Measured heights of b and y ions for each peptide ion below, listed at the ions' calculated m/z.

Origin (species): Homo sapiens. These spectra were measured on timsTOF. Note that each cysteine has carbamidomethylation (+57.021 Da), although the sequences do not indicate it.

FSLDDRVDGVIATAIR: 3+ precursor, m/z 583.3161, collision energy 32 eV
460.288	34	y4+
531.325	100	y5+
643.365	42	y12++
644.409	48	y6+
700.878	56	y13++
757.420	66	y14++
800.499	6	y8+
915.526	21	y9+

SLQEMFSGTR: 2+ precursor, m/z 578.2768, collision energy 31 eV
329.182	45	b3+
333.188	36	y3+
420.220	85	y4+
458.225	36	b4+
567.289	41	y5+
589.265	36	b5+
698.329	94	y6+
736.333	46	b6+
827.372	100	y7+
955.430	62	y8+

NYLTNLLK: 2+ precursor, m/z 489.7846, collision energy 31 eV
260.197	37	y2+
278.114	11	b2+
373.281	21	y3+
487.324	42	y4+
492.245	18	b4+
588.372	70	y5+
606.288	18	b5+
701.456	100	y6+
864.519	20	y7+

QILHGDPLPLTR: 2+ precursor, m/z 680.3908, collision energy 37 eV
242.150	57	b2+
355.234	36	b3+
486.303	53	y4+
599.388	14	y5+
664.341	24	b6+
696.440	53	y6+
811.467	57	y7+
868.489	100	y8+
874.478	35	b8+
971.531	28	b9+
1005.548	50	y9+

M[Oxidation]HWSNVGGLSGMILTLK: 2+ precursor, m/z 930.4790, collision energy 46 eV
285.102	61	b2+
361.245	36	y3+
474.329	82	y4+
558.213	100	b4+
587.413	35	y5+
672.256	52	b5+
771.324	37	b6+
775.475	33	y7+
828.346	14	b7+
862.507	77	y8+
1089.634	40	y11+
1273.545	27	b12+
1575.856	26	y15+

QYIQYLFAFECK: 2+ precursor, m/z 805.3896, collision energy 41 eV
292.129	100	b2+
405.213	63	b3+
583.254	31	y4+
654.292	52	y5+
801.360	40	y6+
914.444	20	y7+
1205.566	20	y9+
1318.650	29	y10+

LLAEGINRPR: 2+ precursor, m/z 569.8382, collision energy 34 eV
227.175	68	b2+
298.213	51	b3+
712.421	100	y6+
841.464	63	y7+
867.505	29	b8+
912.501	51	y8+

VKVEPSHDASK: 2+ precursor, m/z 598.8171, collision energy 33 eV
228.171	11	b2+
234.145	14	y2+
305.182	14	y3+
327.239	12	b3+
420.209	10	y4+
456.282	35	b4+
553.334	1	b5+
557.268	9	y5+
640.366	7	b6+
644.300	25	y6+
741.353	100	y7+
777.425	10	b7+
870.395	65	y8+
892.452	11	b8+
963.489	13	b9+
969.464	81	y9+
1050.521	4	b10+
1097.559	7	y10+